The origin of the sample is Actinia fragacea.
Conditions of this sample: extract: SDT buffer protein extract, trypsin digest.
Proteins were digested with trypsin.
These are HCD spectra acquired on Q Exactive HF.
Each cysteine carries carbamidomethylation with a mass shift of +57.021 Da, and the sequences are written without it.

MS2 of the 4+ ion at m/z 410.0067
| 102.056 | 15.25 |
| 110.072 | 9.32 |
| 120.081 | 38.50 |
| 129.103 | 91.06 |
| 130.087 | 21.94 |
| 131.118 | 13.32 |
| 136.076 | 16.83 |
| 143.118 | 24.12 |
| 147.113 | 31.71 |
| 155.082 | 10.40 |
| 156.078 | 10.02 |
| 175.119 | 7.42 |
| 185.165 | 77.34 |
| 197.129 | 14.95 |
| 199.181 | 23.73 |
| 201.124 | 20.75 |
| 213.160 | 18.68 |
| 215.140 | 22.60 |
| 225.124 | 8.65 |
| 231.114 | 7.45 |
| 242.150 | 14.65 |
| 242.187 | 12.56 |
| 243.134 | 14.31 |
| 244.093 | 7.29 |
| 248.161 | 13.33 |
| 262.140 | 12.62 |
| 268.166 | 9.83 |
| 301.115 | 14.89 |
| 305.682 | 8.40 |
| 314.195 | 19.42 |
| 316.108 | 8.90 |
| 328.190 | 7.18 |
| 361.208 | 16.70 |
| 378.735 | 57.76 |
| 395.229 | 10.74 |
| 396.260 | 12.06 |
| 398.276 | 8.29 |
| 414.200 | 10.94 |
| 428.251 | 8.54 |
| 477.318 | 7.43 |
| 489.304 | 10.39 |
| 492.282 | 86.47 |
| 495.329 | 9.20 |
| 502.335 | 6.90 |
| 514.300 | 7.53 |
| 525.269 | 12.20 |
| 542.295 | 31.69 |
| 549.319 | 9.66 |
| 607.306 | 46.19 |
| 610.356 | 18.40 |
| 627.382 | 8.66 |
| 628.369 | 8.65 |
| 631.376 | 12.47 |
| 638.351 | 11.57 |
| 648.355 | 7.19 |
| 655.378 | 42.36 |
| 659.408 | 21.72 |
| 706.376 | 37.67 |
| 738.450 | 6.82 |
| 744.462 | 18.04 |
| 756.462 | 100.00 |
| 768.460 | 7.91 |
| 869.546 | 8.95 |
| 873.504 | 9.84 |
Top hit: IIKDQGIIPGIKVDK [0.99]
Error: +3.3 ppm
Share of listed intensity explained: 44%
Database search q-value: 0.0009
Precursor neutral mass: 1635.998 Da
Ion assignments: 147.11 is y1, 262.14 is y2, 361.21 is y3, 489.30 is y4, 659.41 is y6, 756.46 is y7, 378.74 is y7(2+), 869.55 is y8, 428.25 is y12(3+), 655.38 is b6, 328.19 is b6(2+), 768.46 is b7, 129.10 is y1-H2O, 130.09 is y1-NH3, 738.45 is y7-H2O, 638.35 is b6-NH3, 199.18 is a2, 627.38 is a6, 268.17 is int(IPG), 301.12 is int(DQG), 396.26 is int(PGIK), 398.28 is int(GIKV), 414.20 is int(DQGI), 495.33 is int(PGIKV), 610.36 is int(PGIKVD)